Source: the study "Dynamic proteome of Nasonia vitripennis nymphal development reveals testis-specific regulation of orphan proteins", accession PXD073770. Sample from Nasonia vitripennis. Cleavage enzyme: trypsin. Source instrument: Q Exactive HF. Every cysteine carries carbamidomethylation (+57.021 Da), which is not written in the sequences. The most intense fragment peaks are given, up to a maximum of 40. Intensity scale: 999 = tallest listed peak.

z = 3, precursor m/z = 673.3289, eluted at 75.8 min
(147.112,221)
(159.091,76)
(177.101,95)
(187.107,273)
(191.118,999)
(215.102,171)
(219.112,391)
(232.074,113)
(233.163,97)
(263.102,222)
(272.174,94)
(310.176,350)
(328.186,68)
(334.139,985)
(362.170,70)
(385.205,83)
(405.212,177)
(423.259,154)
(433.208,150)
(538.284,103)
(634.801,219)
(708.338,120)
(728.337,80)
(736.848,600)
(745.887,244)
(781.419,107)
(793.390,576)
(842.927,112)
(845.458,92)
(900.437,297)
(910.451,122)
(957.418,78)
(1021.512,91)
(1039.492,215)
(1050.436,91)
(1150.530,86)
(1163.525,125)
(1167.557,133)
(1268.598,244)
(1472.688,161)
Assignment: AFDVLGFTQEEKDDIYK (very strong, 99%)
Modifications: none | Elemental formula: C92H136N20O31 | Calculated monoisotopic mass: 2016.9680 Da | Matched intensity: 85% | Bond coverage: 13 of 16 | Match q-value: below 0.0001 | Stretches of unproven order: A1-F2, E11-D13
Fragment matches:
  147.11 y1
  187.11 internal DV-CO
  191.12 a2
  215.10 internal DV
  219.11 b2
  263.10 internal FD
  310.18 y2
  328.19 internal DVL
  334.14 b3
  362.17 internal FDV
  385.21 internal DVLG
  405.21 a4
  423.26 y3
  433.21 b4
  538.28 y4
  634.80 y10²⁺
  708.34 y11²⁺
  728.34 y12-NH3²⁺
  736.85 y12²⁺
  793.39 y13²⁺
  842.93 y14²⁺
  900.44 y15²⁺
  910.45 y7
  1039.49 y8
  1150.53 y9-NH3
  1167.56 y9
  1268.60 y10
  1472.69 y12